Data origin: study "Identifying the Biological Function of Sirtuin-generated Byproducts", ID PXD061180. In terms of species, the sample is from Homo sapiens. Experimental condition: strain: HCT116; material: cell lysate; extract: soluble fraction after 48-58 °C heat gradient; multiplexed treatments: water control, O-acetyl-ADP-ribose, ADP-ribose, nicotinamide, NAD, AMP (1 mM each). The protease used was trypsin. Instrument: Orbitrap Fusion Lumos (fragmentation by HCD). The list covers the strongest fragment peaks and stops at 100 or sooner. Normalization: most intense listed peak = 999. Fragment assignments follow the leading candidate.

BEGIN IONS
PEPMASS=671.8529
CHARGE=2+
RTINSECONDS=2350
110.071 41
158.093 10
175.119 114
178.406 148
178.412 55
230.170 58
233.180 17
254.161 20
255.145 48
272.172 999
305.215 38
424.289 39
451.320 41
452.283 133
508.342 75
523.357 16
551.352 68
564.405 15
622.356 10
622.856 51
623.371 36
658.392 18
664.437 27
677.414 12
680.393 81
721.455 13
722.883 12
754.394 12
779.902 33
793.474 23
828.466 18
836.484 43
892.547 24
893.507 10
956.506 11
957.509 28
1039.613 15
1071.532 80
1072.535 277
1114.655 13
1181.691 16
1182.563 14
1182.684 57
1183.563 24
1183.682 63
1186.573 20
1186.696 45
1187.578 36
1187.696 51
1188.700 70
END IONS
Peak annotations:
  175.119 y1 +R
  272.172 y2 +P
  452.283 b1 +[TMTpro]-F
  551.352 b2 +V
  680.393 b3 +E
  956.506 b5 +FE
  1071.532 b6 +D
  158.093 y1-NH3
  254.161 y2-H2O
  255.145 y2-NH3
  424.289 a1
  523.357 a2
  305.215 tag ion
Possible identities:
- [TMTpro]-FVEFEDPR [99%]
Chemical formula: C56[13C]7H92N12[15N]2O18 | Error: +1.7 ppm | Backbone bonds with an ion: 6 of 7 | Specificity: one end was not made by the enzyme | Order not fixed by the main ion series: F4-E5